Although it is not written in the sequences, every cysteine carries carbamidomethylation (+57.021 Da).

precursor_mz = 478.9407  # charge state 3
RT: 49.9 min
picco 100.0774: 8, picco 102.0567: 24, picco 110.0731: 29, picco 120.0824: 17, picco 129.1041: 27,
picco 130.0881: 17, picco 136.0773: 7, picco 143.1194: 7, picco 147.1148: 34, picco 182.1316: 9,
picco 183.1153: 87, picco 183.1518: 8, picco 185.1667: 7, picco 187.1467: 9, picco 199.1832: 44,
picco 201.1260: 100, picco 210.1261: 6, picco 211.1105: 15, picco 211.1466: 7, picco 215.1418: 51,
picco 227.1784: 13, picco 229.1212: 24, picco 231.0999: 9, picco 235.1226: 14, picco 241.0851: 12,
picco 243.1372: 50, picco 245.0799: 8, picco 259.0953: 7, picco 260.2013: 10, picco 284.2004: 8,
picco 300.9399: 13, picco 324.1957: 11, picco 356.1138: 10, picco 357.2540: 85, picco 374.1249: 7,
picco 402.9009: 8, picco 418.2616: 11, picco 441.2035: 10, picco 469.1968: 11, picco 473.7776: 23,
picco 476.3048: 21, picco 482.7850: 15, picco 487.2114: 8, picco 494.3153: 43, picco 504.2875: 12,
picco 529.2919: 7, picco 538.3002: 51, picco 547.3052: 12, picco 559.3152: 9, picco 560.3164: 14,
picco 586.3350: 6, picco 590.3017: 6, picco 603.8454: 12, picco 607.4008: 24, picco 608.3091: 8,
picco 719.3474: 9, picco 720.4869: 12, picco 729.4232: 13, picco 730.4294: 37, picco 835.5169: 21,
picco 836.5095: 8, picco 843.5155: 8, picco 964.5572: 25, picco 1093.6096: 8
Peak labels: 147.11 -> y(1); 260.20 -> y(2); 357.25 -> y(3); 494.32 -> y(4); 607.40 -> y(5); 720.49 -> y(6); 835.52 -> y(7); 418.26 -> y(7)^2; 964.56 -> y(8); 482.79 -> y(8)^2; 1093.61 -> y(9); 547.31 -> y(9)^2; 603.85 -> y(10)^2; 402.90 -> y(10)^3; 229.12 -> b(2); 129.10 -> y(1)-18; 130.09 -> y(1)-17; 476.30 -> y(4)-18; 473.78 -> y(8)-18^2; 538.30 -> y(9)-18^2; 211.11 -> b(2)-18; 324.20 -> b(3)-18; 102.06 -> a(1); 201.13 -> a(2); 183.15 -> PL-28 internal; 199.18 -> LI-28 internal; 211.15 -> PL internal; 215.14 -> LE-28 internal; 227.18 -> LI internal; 231.10 -> EE-28 internal; 235.12 -> HP internal; 241.09 -> EE-18 internal; 243.14 -> LE internal; 245.08 -> ED internal; 259.10 -> EE internal; 356.11 -> EED-18 internal; 374.12 -> EED internal; 487.21 -> LEED internal; 110.07 -> immonium H
Plausible peptides: {"EVLEEDLIHPLK": 0.99}
Chemical formula: C65H107N15O21
Monoisotopic mass: 1433.7766 Da
Precursor mass error: +16.5 ppm
Backbone bonds with an ion: 10 of 11
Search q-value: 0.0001
Protein's organism: Carnobacterium maltaromaticum
Neutral mass: 1433.800 Da

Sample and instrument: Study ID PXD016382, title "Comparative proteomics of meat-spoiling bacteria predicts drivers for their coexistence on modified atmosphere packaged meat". Sample details: material: bacterial cells; medium: meat simulation medium; time: exponential growth phase. Protein digestion was performed with trypsin. How were the spectra acquired? On Q Exactive HF-X, using HCD.